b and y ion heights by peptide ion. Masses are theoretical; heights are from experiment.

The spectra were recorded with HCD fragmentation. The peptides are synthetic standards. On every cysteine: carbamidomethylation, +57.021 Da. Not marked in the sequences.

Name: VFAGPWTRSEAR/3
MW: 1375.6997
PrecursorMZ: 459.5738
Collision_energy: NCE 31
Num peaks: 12
175.119 9 y1
246.156 13 y2
247.144 8 b2
453.233 1 y7++
462.231 1 y4
472.255 1 b5
501.759 7 y8++
501.761 7 b9++
530.270 23 y9++
565.789 100 y10++
566.283 62 b10++
639.323 41 y11++

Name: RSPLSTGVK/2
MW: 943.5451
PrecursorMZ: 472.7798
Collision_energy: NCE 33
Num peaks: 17
147.113 77 y1
227.642 2 b4++
244.140 5 b2
246.181 10 y2
271.158 2 b5++
303.203 11 y3
341.193 15 b3
351.213 2 y7++
404.250 8 y4
454.277 12 b4
491.282 6 y5
541.309 13 b5
642.357 10 b6
699.378 100 b7
701.419 9 y7
788.451 5 y8
798.447 46 b8

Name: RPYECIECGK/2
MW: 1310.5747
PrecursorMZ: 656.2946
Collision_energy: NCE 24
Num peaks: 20
147.113 25 y1
204.134 58 y2
254.161 9 b2
353.652 3 b5++
364.165 100 y3
417.224 3 b3
474.716 9 b7++
493.208 25 y4
546.267 16 b4
554.731 7 b8++
583.242 9 b9++
706.298 16 b5
766.322 10 y6
819.382 37 b6
895.365 4 y7
948.424 94 b7
1058.428 8 y8
1108.455 40 b8
1155.481 24 y9
1165.476 35 b9

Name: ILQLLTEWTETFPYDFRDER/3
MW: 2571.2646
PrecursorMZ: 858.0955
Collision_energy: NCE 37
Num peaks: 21
175.119 24 y1
227.175 31 b2
304.162 100 y2
355.234 58 b3
361.683 14 y5++
419.188 15 y3
419.196 15 y6++
468.318 9 b4
549.254 9 y8++
622.788 4 y9++
673.312 8 y10++
722.358 29 y5
737.833 6 y11++
788.357 11 y12++
881.397 20 y13++
945.918 8 y14++
996.442 18 y15++
1052.984 15 y16++
1097.501 8 y8
1109.526 11 y17++
1173.556 3 y18++

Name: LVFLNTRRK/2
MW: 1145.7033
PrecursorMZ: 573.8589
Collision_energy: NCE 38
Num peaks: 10
147.113 73 y1
213.160 100 b2
303.214 17 y2
360.228 29 b3
467.783 15 y7++
500.806 13 b8++
517.317 14 y8++
674.406 9 y5
844.504 18 b7
934.558 15 y7

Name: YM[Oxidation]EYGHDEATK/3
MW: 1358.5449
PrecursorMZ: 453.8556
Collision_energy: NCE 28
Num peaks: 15
147.113 22 y1
248.160 11 y2
311.106 18 b2
319.198 9 y3
350.667 11 y6++
379.177 19 y7++
448.240 7 y4
460.709 27 y8++
525.230 60 y9++
556.703 9 b9++
563.267 24 y5
598.748 100 y10++
607.227 6 b10++
757.348 24 y7
920.411 13 y8

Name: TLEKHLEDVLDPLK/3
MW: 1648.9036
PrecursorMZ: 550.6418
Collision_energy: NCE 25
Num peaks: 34
147.113 18 y1
215.139 27 b2
260.197 3 y2
293.184 1 y5++
305.171 1 b5++
342.718 1 y6++
344.182 3 b3
357.250 98 y3
361.713 7 b6++
400.232 1 y7++
426.235 20 b7++
464.753 1 y8++
472.277 8 y4
483.748 22 b8++
521.295 3 y9++
533.282 22 b9++
585.361 16 y5
589.824 21 y10++
609.336 5 b5
647.338 100 b11++
653.872 10 y11++
684.429 7 y6
695.864 4 b12++
718.393 67 y12++
722.420 3 b6
752.406 4 b13++
774.935 9 y13++
799.456 17 y7
928.499 7 y8
966.489 2 b8
1041.583 2 y9
1065.557 2 b9
1178.642 2 y10
1293.668 2 b11

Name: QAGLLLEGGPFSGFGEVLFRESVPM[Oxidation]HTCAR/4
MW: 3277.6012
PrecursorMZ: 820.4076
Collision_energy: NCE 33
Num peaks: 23
175.119 53 y1
200.103 61 b2
257.124 57 b3
370.208 71 b4
444.694 79 y7++
483.293 54 b5
507.234 23 y4
596.377 26 b6
644.293 23 y5
725.419 12 b7
753.851 20 y12++
782.441 14 b8
810.393 41 y13++
814.056 34 y21+++
839.462 51 b9
859.927 33 y14++
888.381 36 y7
952.959 82 y16++
1026.493 39 y17++
1055.004 100 y18++
1098.520 87 y19++
1172.054 25 y20++
1277.602 23 y23++

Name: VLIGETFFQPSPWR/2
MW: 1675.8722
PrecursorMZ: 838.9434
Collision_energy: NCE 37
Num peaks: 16
175.119 13 y1
213.160 66 b2
326.244 2 b3
361.198 1 y2
383.265 3 b4
458.251 19 y3
545.283 7 y4
613.356 1 b6
642.336 100 y5
770.394 27 y6
917.463 51 y7
1064.531 38 y8
1165.579 47 y9
1294.621 14 y10
1351.643 66 y11
1464.727 23 y12

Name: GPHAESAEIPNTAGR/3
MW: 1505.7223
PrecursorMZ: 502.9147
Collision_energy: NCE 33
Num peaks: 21
155.081 3 b2
175.119 5 y1
232.140 2 y2
292.140 3 b3
303.178 6 y3
308.164 53 y6++
325.648 2 b7++
363.178 2 b4
364.706 2 y7++
390.170 4 b8++
404.225 14 y4
492.220 7 b5
495.238 2 b10++
518.268 23 y5
552.259 2 b11++
579.252 4 b6
615.321 100 y6
650.289 12 b7
728.405 2 y7
779.332 58 b8
892.416 17 b9

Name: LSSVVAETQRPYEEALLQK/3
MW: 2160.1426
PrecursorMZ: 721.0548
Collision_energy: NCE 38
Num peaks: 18
147.113 100 y1
201.123 90 b2
275.171 77 y2
288.155 28 b3
387.224 24 b4
388.255 80 y3
501.340 25 y4
572.377 19 y5
686.372 11 b7
701.419 8 y6
738.396 18 y12++
802.918 14 y13++
838.436 52 y14++
887.970 41 y15++
937.505 15 y16++
1090.578 19 y9
1374.738 20 y11
1460.738 13 b13

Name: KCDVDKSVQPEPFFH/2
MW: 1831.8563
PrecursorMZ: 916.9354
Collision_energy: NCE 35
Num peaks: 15
156.077 100 y1
289.133 6 b2
303.145 35 y2
404.160 6 b3
450.214 6 y3
503.228 6 b4
547.266 43 y4
618.255 17 b5
746.350 8 b6
773.362 20 y6
833.382 3 b7
932.451 7 b8
1060.509 10 b9
1087.521 4 y9
1286.604 6 b11